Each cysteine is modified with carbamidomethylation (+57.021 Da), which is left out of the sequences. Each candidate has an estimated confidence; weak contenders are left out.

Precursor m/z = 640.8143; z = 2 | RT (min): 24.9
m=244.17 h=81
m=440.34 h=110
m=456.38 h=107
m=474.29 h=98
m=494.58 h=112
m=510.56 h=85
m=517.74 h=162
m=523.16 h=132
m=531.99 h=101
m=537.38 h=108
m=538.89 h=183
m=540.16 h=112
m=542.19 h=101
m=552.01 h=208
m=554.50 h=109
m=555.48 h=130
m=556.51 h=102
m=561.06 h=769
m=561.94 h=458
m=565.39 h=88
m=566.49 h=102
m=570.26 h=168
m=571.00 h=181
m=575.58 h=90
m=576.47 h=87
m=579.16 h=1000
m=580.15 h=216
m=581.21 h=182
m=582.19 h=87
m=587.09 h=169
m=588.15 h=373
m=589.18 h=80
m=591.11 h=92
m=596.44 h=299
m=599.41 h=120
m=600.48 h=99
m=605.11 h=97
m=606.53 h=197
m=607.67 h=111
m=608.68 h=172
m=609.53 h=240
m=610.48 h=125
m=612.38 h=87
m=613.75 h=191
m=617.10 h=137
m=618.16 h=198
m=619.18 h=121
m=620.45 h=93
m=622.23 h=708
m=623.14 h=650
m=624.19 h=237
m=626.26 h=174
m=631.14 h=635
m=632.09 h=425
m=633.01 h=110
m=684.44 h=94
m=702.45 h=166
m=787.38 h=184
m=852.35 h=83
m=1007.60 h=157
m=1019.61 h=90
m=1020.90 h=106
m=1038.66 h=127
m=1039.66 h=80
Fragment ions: none made
Peptide call: no peptide assigned
Measured neutral mass: 1279.614 Da

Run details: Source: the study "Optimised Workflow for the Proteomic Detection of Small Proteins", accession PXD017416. The sample was taken from Bacillus subtilis subsp. subtilis str. 168. Proteins were cut into peptides with trypsin. MS2 fragmentation method: CID. Low-resolution MS/MS; allow 0.5 m/z on fragment masses.